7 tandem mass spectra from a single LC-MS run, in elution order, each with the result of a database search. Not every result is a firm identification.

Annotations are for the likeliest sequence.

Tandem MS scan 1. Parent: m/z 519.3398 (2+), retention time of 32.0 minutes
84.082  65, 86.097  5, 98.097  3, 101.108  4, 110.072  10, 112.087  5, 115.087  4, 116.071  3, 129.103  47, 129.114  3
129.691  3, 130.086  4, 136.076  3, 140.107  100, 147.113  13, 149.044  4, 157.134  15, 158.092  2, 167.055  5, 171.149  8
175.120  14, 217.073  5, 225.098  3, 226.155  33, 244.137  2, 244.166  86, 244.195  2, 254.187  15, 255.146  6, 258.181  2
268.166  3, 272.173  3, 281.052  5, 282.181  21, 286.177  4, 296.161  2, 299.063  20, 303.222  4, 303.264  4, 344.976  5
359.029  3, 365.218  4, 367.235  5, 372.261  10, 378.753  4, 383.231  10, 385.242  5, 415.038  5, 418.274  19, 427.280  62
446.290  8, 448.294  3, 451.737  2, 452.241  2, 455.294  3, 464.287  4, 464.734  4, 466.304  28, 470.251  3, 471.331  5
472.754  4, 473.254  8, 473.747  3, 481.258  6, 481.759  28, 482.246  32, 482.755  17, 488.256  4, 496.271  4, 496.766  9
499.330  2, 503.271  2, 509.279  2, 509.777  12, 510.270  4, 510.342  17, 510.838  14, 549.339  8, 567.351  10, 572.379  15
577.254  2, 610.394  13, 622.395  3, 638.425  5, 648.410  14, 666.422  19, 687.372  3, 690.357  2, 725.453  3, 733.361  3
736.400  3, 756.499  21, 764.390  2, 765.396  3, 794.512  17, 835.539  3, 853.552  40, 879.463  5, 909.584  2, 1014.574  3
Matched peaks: 244.166 y2, 84.082 immonium K-NH3, 427.280 y7(2+), 129.103 y1-H2O, 853.552 y7, 226.155 y2-H2O, 466.304 b3, 756.499 y6, 282.181 b2, 418.274 y7-H2O(2+), 666.422 b5, 794.512 b6, 572.379 y5, 254.187 a2, 157.134 a1, 648.410 b5-H2O, 147.113 y1, 610.394 internal-PK(+56.03)TVK, 372.261 y3, 383.231 internal-PK(+56.03)T, 567.351 b4, 446.290 b7(2+), 549.339 b4-H2O, 367.235 internal-K(+56.03)TV-H2O, 638.425 a5, 385.242 internal-K(+56.03)TV, 471.331 y4, 101.108 immonium K, 286.177 internal-K(+56.03)T, 130.086 y1-NH3, 365.218 internal-PK(+56.03)T-H2O, 378.753 y6(2+), 835.539 y7-H2O, 448.294 b3-H2O, 268.166 internal-K(+56.03)T-H2O, 258.181 internal-K(+56.03)T-CO
Peptide call: K(+56.03)PK(+56.03)TVKPK (weak); else (+56.03)-KPK(+56.03)TVKPK (weak)

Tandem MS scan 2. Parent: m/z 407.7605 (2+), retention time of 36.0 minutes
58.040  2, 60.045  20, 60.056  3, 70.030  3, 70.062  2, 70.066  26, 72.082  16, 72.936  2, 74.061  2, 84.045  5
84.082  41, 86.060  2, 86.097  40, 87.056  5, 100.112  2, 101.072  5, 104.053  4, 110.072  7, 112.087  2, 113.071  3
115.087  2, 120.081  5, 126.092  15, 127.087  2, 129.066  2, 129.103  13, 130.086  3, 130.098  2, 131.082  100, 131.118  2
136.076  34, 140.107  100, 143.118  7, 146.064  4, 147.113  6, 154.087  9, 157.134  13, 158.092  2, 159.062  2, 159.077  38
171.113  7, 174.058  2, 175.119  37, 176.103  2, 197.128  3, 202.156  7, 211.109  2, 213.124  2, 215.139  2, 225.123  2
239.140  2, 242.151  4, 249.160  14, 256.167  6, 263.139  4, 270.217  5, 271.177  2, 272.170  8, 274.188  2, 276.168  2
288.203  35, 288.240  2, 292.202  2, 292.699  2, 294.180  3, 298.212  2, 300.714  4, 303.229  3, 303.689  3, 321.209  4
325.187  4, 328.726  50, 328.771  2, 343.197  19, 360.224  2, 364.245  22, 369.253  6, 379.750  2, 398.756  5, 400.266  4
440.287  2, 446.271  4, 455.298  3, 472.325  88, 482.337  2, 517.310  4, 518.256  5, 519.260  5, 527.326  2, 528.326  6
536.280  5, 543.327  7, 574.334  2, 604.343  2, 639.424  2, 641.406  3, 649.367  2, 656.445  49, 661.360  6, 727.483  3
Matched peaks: 86.097 immonium L/I, 175.119 y1, 72.082 immonium V, 157.134 a1, 369.253 b3, 398.756 parent-H2O(2+), 270.217 a2, 517.310 y5, 446.271 y4, 158.092 y1-NH3, 112.087 immonium R-NH3, 274.188 y2, 298.212 b2, 74.061 immonium T, 440.287 b4
Peptide call: K(+56.03)IAATVR (very weak); else ALLAAVTR (very weak)

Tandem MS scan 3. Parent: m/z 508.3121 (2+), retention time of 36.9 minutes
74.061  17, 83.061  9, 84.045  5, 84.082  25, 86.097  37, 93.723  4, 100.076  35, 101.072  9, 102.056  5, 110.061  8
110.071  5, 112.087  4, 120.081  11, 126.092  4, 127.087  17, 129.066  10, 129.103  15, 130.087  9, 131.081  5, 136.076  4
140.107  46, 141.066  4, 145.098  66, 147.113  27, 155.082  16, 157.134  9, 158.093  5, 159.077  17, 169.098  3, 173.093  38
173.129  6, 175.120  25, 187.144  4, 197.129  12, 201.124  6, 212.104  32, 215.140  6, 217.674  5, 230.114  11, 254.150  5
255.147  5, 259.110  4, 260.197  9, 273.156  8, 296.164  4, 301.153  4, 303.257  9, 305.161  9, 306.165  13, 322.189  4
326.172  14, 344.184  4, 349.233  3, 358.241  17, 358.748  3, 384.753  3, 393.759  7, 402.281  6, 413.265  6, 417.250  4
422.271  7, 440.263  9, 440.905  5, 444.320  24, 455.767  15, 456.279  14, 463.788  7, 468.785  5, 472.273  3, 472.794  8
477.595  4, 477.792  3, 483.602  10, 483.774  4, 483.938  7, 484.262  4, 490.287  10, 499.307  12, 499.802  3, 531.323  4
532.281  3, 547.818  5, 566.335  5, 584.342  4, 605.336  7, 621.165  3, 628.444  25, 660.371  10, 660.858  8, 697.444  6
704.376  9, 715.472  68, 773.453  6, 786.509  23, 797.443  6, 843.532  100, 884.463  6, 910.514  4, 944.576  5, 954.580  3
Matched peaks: 843.532 y7, 715.472 y5, 145.098 a2, 173.093 b2, 86.097 immonium L/I, 212.104 b3-H2O, 147.113 y1, 84.082 immonium K-NH3, 628.444 y4, 444.320 y3, 786.509 y6, 159.077 internal-TG, 74.061 immonium T, 358.241 y5(2+), 155.082 b2-H2O, 129.103 y1-H2O, 499.307 parent-H2O(2+), 230.114 b3, 129.066 internal-GA, 260.197 y2, 101.072 internal-GA-CO, 130.087 y1-NH3, 273.156 a4, 472.794 y8(2+), 393.759 y6(2+), 463.788 y8-H2O(2+), 422.271 y7(2+), 413.265 y7-H2O(2+), 131.081 internal-TG-CO, 944.576 y8, 141.066 internal-TG-H2O, 301.153 b4, 349.233 y5-H2O(2+), 384.753 y6-H2O(2+), 499.802 parent-NH3(2+)
Peptide call: ATGASK(+56.03)K(+56.03)LK (strong)

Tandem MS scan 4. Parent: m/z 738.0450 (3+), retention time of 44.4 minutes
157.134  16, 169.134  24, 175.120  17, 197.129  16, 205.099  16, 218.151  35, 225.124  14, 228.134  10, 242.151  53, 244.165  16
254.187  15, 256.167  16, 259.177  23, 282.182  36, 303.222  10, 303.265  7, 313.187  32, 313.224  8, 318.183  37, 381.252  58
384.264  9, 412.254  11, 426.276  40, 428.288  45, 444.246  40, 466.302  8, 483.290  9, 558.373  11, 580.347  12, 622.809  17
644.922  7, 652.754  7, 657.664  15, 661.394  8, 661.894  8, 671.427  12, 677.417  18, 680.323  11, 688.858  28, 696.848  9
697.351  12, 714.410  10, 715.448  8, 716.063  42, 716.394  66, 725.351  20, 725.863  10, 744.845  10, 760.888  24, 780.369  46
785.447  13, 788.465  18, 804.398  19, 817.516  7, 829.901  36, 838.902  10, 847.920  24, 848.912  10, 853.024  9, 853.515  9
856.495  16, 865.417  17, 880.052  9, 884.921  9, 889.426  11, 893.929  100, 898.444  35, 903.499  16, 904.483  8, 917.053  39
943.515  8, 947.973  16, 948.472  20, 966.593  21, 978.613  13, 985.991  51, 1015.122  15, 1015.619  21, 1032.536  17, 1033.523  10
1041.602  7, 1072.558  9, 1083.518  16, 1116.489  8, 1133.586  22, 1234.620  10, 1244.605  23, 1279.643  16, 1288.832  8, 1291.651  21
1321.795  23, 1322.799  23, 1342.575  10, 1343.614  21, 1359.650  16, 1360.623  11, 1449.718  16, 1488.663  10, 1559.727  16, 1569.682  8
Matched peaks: 318.183 b3, 898.444 y17(2+), 847.920 y16(2+), 760.888 y14(2+), 1133.586 y9, 1291.651 y11, 948.472 y18(2+) isotope, 725.351 y13(2+), 804.398 y15(2+), 788.465 y6, 1032.536 y8, 175.120 y1, 205.099 b2, 903.499 y7, 947.973 y18(2+), 1449.718 y13, 697.351 y12(2+) isotope, 889.426 y17-H2O(2+), 558.373 y4, 1234.620 y10, 838.902 y16-H2O(2+), 696.848 y12(2+)
Peptide call: FGIVTSSAGTGTTEDTEAK(+56.03)KR (weak); else FGIVTSSAGTGTTEDTEAKK(+56.03)R (very weak)

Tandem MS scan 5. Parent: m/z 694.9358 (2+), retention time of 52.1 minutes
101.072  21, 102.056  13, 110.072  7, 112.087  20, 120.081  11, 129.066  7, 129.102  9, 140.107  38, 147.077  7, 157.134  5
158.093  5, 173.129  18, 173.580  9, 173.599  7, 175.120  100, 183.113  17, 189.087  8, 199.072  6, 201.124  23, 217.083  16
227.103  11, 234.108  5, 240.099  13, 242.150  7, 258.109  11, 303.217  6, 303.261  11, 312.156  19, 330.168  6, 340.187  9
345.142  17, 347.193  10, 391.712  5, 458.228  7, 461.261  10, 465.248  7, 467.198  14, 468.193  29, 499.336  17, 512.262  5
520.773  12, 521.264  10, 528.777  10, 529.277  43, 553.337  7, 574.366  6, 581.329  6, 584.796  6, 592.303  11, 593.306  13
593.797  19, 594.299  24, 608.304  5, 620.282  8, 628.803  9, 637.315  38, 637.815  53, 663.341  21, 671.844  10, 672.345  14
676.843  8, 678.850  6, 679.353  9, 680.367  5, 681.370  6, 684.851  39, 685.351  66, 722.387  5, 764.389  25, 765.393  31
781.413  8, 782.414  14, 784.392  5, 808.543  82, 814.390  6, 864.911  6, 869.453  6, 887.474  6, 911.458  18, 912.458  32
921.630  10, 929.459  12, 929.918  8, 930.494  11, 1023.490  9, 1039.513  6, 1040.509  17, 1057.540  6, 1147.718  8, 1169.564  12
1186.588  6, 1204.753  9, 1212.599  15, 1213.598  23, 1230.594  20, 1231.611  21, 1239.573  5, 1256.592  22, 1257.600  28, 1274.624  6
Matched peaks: 175.120 y1, 808.543 y7, 112.087 immonium R-NH3, 499.336 y4, 102.056 immonium E, 921.630 y8, 1204.753 y11, 1147.718 y10, 242.150 b2, 553.337 a5, 581.329 b5, 303.217 y2, 574.366 y10(2+), 157.134 a1, 158.093 y1-NH3
Peptide call: K(+56.03)GPELPLVPVKR (strong)

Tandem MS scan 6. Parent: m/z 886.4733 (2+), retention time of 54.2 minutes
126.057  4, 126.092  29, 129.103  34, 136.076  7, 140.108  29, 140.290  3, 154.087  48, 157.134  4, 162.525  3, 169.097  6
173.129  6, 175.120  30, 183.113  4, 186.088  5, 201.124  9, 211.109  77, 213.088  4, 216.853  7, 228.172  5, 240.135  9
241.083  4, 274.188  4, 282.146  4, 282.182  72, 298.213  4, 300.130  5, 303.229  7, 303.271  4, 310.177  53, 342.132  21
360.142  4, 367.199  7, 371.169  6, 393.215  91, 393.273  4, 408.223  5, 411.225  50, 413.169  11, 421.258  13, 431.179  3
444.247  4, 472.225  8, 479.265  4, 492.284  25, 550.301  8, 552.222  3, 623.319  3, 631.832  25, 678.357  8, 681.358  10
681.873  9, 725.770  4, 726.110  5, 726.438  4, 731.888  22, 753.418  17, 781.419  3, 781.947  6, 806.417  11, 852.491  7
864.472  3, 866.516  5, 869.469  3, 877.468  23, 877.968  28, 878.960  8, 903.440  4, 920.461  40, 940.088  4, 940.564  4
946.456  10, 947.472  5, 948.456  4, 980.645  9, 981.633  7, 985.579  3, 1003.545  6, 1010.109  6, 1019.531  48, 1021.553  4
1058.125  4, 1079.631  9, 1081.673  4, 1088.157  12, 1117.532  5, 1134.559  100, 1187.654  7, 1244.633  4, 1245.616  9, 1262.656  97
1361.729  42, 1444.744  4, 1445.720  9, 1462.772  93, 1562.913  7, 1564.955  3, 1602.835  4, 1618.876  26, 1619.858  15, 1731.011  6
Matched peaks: nothing assigned
Peptide call: unknown

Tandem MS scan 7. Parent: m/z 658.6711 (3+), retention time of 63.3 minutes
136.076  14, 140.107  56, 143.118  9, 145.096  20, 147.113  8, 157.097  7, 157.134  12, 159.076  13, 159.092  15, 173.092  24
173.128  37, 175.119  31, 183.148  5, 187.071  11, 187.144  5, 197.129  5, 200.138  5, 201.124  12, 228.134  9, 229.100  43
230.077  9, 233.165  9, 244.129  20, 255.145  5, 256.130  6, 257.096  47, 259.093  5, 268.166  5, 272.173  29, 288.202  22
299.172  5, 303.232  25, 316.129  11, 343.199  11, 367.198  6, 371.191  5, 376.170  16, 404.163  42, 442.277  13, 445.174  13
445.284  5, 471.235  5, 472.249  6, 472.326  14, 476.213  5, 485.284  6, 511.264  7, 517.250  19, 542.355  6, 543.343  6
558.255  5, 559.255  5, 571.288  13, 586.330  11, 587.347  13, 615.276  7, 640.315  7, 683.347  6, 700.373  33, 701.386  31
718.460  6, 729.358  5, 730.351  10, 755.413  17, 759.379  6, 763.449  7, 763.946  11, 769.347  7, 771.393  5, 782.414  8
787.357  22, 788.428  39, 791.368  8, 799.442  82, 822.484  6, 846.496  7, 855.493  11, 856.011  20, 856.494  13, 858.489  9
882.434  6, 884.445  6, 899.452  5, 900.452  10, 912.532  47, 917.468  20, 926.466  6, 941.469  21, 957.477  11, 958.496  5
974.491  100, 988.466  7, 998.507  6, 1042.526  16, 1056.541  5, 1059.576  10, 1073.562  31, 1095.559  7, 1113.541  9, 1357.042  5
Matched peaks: 974.491 y8, 788.428 y6, 175.119 y1, 701.386 y5, 1073.562 y9, 173.092 b2, 787.357 b7, 288.202 y2, 145.096 a2, 917.468 y7, 244.129 b3, 159.092 immonium W, 472.326 y3, 587.347 y4, 445.174 internal-WEE, 957.477 y8-NH3, 343.199 b4, 900.452 b8, 511.264 b5-H2O, 640.315 b6-H2O, 769.347 b7-H2O, 882.434 b8-H2O, 559.255 internal-WEEI isotope, 771.393 y6-NH3, 1056.541 b10, 558.255 internal-WEEI, 899.452 y7-H2O
Peptide call: TAAVWEEIVGESNDK(+56.03)LR as its M+1 isotope (strong)

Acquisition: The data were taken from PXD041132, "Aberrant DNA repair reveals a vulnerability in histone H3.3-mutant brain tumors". Sample source (organism): Homo sapiens. Recorded for this sample: strain: U2OS; material: cells (histone gel bands from total extract). The sample was digested using trypsin. Instrument = Q Exactive HF; fragmentation = HCD.